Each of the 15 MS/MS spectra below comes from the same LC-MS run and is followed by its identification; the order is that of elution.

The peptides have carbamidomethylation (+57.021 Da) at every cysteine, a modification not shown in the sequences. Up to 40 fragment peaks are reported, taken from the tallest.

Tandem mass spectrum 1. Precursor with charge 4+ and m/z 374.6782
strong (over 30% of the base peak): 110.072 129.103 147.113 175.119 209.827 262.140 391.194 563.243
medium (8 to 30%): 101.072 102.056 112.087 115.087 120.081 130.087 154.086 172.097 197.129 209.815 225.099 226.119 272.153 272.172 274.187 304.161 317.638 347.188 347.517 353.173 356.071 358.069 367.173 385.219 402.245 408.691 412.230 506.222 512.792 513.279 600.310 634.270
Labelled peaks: y(1) +R at 175.119; y(2) +E at 304.161; y(3) +S at 391.194; y(4) +D at 506.222; y(5) +G at 563.243; b(2) +SH at 225.099; b(6) at 634.270; b(6)^2 at 317.638; b(7)^2 +V at 367.173; b(8)-H2O^2 at 408.691; imm. E at 102.056; imm. H at 110.072; imm. R-NH3 at 112.087
Best candidate: SHHSANVTVGDSER (99%)
Explained intensity: 39%
Observed mass: 1494.684 Da

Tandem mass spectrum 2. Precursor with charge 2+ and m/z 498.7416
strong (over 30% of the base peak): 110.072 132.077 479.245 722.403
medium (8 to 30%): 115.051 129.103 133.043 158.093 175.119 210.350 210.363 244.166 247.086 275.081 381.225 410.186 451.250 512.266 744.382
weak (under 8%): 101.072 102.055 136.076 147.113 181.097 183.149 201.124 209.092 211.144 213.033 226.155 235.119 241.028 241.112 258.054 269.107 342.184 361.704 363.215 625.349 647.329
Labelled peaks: y(1) +K at 147.113; y(2) +P at 244.166; y(3) +H at 381.225; y(4) +M at 512.266; y(5) +I at 625.349; y(6) +P at 722.403; y(6)^2 at 361.704; b(2) +NC at 275.081; y(1)-H2O at 129.103; y(2)-H2O at 226.155; y(3)-H2O at 363.215; b(2)-NH3 at 258.054; a(2) at 247.086; internal PIM at 342.184; internal PIMH at 479.245; imm. H at 110.072; imm. C(cam) at 133.043
Best candidate: NCPIMHPK (99%)
Explained intensity: 49%
Observed mass: 995.469 Da

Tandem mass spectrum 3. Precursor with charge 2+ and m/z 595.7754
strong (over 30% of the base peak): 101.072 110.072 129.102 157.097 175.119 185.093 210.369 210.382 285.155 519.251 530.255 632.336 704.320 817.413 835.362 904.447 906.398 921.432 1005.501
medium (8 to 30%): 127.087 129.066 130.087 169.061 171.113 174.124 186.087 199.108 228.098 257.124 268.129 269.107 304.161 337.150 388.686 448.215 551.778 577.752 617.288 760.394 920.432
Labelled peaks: y(1) +R at 175.119; y(2) +E at 304.161; y(4) +PE at 530.255; y(5) +S at 617.288; y(6) +S at 704.320; y(7) +M at 835.362; y(8) +A at 906.398; b(2) +VG at 157.097; b(3) +Q at 285.155; b(3)-NH3 at 268.129; a(2) at 129.102; internal GQA at 257.124; imm. Q at 101.072
Best candidate: VGQAMSSPEER (99%)
Explained intensity: 44%
Observed mass: 1189.536 Da

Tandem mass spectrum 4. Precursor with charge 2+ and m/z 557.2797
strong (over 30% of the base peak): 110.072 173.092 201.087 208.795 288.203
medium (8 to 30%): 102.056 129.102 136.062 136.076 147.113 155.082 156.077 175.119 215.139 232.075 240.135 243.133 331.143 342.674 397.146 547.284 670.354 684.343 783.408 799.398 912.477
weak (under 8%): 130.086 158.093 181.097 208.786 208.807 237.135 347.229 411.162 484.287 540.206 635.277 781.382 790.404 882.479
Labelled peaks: y(1) +R at 175.119; y(2) +L at 288.203; y(5) +GSD at 547.284; y(6) +H at 684.343; y(6)^2 at 342.674; y(7) +V at 783.408; y(8) +V at 882.479; b(2) +AC at 232.075; b(3) +V at 331.143; y(1)-NH3 at 158.093; internal HGSD at 397.146; imm. H at 110.072
Best candidate: ACVVHGSDLR (99%)
Explained intensity: 35%
Observed mass: 1112.545 Da

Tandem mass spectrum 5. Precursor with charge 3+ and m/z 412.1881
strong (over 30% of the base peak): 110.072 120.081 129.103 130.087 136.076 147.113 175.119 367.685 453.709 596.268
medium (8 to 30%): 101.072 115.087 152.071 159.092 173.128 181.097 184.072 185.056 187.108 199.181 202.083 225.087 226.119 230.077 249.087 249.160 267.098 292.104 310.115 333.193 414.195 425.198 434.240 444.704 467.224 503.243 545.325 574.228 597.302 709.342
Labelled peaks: y(1) +K at 147.113; y(2) +W at 333.193; y(3) +T at 434.240; y(4) +Y at 597.302; y(5)^2 +H at 367.685; y(6)^2 +D at 425.198; y(7)^2 +G at 453.709; y(8)^2 +V at 503.243; b(2) +ND at 230.077; y(1)-H2O at 129.103; y(1)-NH3 at 130.087; y(7)-H2O^2 at 444.704; a(2) at 202.083; internal GDH at 310.115; imm. H at 110.072; imm. Y at 136.076; imm. W at 159.092
Best candidate: NDVGDHYTWK (99%)
Explained intensity: 63%
Observed mass: 1233.542 Da

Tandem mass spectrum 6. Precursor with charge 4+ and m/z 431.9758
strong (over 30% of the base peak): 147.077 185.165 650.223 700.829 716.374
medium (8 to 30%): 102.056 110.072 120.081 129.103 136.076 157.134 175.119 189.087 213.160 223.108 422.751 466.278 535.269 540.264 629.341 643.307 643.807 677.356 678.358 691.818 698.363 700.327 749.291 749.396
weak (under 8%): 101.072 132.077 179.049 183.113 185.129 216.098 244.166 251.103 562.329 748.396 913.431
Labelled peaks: y(1) +R at 175.119; y(5) at 540.264; y(8) +PEF at 913.431; y(9)^2 +R at 535.269; y(11)^2 +TD at 643.307; y(12)^2 +N at 700.327; b(2) +IV at 213.160; y(12)-NH3^2 at 691.818; a(2) at 185.165; imm. E at 102.056; imm. H at 110.072; imm. F at 120.081; y(11)^2 isotope at 643.807; y(12)^2 isotope at 700.829
Best candidate: IVLNTDRPEFGGHNR (99%)
Explained intensity: 41%
Observed mass: 1723.874 Da

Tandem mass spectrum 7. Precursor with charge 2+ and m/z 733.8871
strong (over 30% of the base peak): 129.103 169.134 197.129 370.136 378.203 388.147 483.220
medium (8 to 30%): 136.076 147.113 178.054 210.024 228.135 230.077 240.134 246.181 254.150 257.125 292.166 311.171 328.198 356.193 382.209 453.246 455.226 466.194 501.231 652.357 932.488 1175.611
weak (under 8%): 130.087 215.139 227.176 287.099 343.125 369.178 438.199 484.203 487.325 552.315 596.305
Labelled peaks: y(1) +K at 147.113; y(2) +V at 246.181; y(4) +QI at 487.325; y(8) at 932.488; y(11) +GSV at 1175.611; y(12)^2 +K at 652.357; b(2) +YK at 292.166; y(1)-H2O at 129.103; y(1)-NH3 at 130.087; imm. Y at 136.076
Best candidate: YKGSVDCAVQIVK (90%)
Explained intensity: 27%
Observed mass: 1465.760 Da

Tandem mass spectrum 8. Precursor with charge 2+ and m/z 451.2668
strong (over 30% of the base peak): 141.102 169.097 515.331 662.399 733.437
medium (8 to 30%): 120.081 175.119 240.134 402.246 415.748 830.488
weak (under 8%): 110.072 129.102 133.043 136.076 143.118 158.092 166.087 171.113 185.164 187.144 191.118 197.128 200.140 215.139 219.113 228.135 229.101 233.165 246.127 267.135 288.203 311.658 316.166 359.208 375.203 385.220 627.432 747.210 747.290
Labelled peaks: y(1) +R at 175.119; y(2) +L at 288.203; y(3) +N at 402.246; y(4) +I at 515.331; y(5) +F at 662.399; y(6) +A at 733.437; y(7) +P at 830.488; y(7)^2 at 415.748; b(2) +AP at 169.097; b(3) +A at 240.134; y(1)-NH3 at 158.092; y(3)-NH3 at 385.220; a(2) at 141.102; internal AF-CO at 191.118; internal IN-CO at 200.140; internal AF at 219.113; internal IN at 228.135; internal PAF at 316.166; internal FIN at 375.203; imm. F at 120.081
Best candidate: APAFINLR (99%)
Explained intensity: 91%
Observed mass: 900.519 Da

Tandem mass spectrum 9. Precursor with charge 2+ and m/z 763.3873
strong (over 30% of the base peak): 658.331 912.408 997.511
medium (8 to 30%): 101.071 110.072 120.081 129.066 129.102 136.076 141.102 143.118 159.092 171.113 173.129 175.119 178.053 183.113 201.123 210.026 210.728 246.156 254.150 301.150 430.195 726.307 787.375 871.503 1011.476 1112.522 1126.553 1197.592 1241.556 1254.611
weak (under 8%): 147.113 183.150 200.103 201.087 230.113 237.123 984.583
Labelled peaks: y(1) +R at 175.119; y(2) +A at 246.156; y(5) +PWE at 658.331; y(6) +E at 787.375; y(8) +PL at 997.511; y(9) +E at 1126.553; y(10) +A at 1197.592; y(11) +G at 1254.611; b(2) +VT at 201.123; b(2)-H2O at 183.113; b(3)-H2O at 254.150; a(2) at 173.129; internal AG-CO at 101.071; internal AG at 129.066; internal AGA at 200.103; internal AE at 201.087; internal TAG at 230.113; internal TAGA at 301.150; imm. W at 159.092
Best candidate: VTAGAEPLEPWEAR (99%)
Explained intensity: 55%
Observed mass: 1524.760 Da

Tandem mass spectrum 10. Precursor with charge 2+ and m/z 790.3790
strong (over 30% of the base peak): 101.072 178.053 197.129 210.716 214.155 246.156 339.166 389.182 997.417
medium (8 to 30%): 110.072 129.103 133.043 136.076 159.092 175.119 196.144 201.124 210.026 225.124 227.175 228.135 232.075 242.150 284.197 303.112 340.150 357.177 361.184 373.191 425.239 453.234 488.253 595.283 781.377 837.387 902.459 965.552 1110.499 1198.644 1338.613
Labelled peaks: y(1) +R at 175.119; y(2) +A at 246.156; y(3) +D at 361.184; y(5) +YA at 595.283; y(7) +NQ at 837.387; y(8) +C at 997.417; y(9) +L at 1110.499; y(11) +DL at 1338.613; b(2) +QL at 242.150; b(3) +D at 357.177; b(2)-NH3 at 225.124; b(3)-H2O at 339.166; b(3)-NH3 at 340.150; b(4)-NH3 at 453.234; a(1) at 101.072; a(2) at 214.155; precursor-H2O^2 at 781.377; internal LL at 227.175; imm. C(cam) at 133.043; imm. Y at 136.076
Best candidate: QLDLLCNQYADAR (99%)
Explained intensity: 56%
Observed mass: 1578.743 Da

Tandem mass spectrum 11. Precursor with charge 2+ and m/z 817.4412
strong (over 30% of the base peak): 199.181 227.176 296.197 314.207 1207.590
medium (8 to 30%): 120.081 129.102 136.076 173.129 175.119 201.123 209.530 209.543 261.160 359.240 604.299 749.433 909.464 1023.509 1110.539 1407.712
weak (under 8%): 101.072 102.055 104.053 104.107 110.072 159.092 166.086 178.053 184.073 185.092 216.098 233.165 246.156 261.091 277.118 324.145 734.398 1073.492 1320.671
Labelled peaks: y(1) +R at 175.119; y(2) +A at 246.156; y(3) +L at 359.240; y(6) +YNI at 749.433; y(7) +C at 909.464; y(8) +N at 1023.509; y(9) +S at 1110.539; y(10) +P at 1207.590; y(10)^2 at 604.299; y(11) +L at 1320.671; y(12) +S at 1407.712; b(2) +LL at 227.176; b(3) +S at 314.207; b(3)-H2O at 296.197; a(2) at 199.181; internal LS-CO at 173.129; internal PS at 185.092; internal LS at 201.123; imm. Y at 136.076
Best candidate: LLSLPSNCYNILAR (99%)
Explained intensity: 71%
Observed mass: 1632.868 Da

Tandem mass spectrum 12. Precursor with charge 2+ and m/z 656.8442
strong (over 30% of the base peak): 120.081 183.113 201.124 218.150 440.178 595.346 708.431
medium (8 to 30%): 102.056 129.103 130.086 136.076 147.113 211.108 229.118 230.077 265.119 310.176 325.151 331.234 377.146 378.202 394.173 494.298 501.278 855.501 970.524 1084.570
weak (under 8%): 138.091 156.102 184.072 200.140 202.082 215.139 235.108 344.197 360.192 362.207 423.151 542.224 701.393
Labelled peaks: y(1) +K at 147.113; y(2) +A at 218.150; y(3) +L at 331.234; y(4) +Y at 494.298; y(5) +T at 595.346; y(6) +I at 708.431; y(7) +F at 855.501; y(8) +D at 970.524; y(9) +N at 1084.570; b(2) +EV at 229.118; y(1)-H2O at 129.103; y(1)-NH3 at 130.086; y(2)-H2O at 200.140; b(2)-H2O at 211.108; b(3)-H2O at 325.151; b(4)-H2O at 440.178; a(1) at 102.056; a(2) at 201.124; internal ND-CO at 202.082; internal IT at 215.139; internal ND at 230.077; internal TY at 265.119; internal FIT-H2O at 344.197; internal ITY-H2O at 360.192; internal FIT at 362.207; internal NDF at 377.146; internal ITY at 378.202; imm. F at 120.081; imm. Y at 136.076
Best candidate: EVNDFITYLAK (99%)
Explained intensity: 83%
Observed mass: 1311.674 Da

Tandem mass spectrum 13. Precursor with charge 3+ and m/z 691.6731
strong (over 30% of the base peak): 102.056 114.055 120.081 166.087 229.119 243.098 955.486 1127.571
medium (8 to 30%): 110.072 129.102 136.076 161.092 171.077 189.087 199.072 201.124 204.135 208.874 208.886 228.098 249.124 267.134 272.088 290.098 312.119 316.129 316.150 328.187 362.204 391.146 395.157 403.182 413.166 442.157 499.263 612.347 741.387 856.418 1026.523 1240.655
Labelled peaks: y(2) +GK at 204.135; y(4) +SA at 362.204; y(5) +H at 499.263; y(6) +L at 612.347; y(7) +E at 741.387; y(8) +D at 856.418; y(9) +V at 955.486; y(10) +A at 1026.523; y(11) +T at 1127.571; y(12) +L at 1240.655; b(1) +[Acetyl]-A at 114.055; b(2) +E at 243.098; y(1)-H2O at 129.102; b(3)-H2O at 312.119; b(4)-H2O at 413.166; internal ST-CO at 161.092; internal ST-H2O at 171.077; internal ST at 189.087; internal DI-CO at 201.124; internal DI at 229.119; internal SSD-H2O at 272.088; internal SSD at 290.098; internal SDI at 316.150; internal TSSD at 391.146; internal SSDI at 403.182; imm. E at 102.056; imm. H at 110.072
Best candidate: [Acetyl]-AESTSSDILTAVDELHSAGK (99%)
Explained intensity: 73%
Observed mass: 2071.997 Da

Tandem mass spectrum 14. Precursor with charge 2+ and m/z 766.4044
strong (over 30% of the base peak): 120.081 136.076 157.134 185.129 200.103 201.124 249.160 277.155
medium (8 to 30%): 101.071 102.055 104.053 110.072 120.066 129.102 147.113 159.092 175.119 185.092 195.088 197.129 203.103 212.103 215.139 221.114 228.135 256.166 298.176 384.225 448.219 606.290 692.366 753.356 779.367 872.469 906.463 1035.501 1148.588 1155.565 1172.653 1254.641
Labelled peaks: y(1) +K at 147.113; y(6) at 692.366; y(8) +DV at 906.463; y(9) +E at 1035.501; y(10) +I at 1148.588; b(2) +AL at 185.129; b(3) +A at 256.166; b(4) +Q at 384.225; y(1)-H2O at 129.102; a(2) at 157.134; imm. Q at 101.071; imm. E at 102.055; imm. M at 104.053
Best candidate: ALAQIEDVATELMK (99%)
Explained intensity: 28%
Observed mass: 1530.794 Da

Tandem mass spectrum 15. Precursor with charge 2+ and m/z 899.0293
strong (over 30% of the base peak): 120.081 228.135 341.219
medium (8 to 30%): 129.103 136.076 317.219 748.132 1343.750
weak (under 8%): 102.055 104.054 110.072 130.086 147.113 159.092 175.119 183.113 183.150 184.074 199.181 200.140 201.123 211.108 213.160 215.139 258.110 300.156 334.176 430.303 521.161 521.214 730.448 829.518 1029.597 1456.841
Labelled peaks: y(1) +K at 147.113; y(3) +GI at 317.219; y(4) +I at 430.303; y(7) +NSV at 730.448; y(8) +V at 829.518; y(10) +EA at 1029.597; y(13) +SNL at 1343.750; y(14) +I at 1456.841; b(2) +LN at 228.135; b(3) +I at 341.219; y(1)-H2O at 129.103; y(1)-NH3 at 130.086; b(2)-NH3 at 211.108; a(2) at 200.140; internal IS-H2O at 183.113; internal IS at 201.123; internal VI at 213.160; internal EAV at 300.156; imm. E at 102.055
Best candidate: LNIISNLEAVNSVIGIK (99%)
Explained intensity: 70%
Observed mass: 1796.044 Da

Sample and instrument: Organism: Macrostomum lignano. Conditions of this sample: strain: DV1; material: tail tissue; extract: deglycosylated. Digestion protease: trypsin. The measurements used Q Exactive as the mass spectrometer and HCD for fragmentation.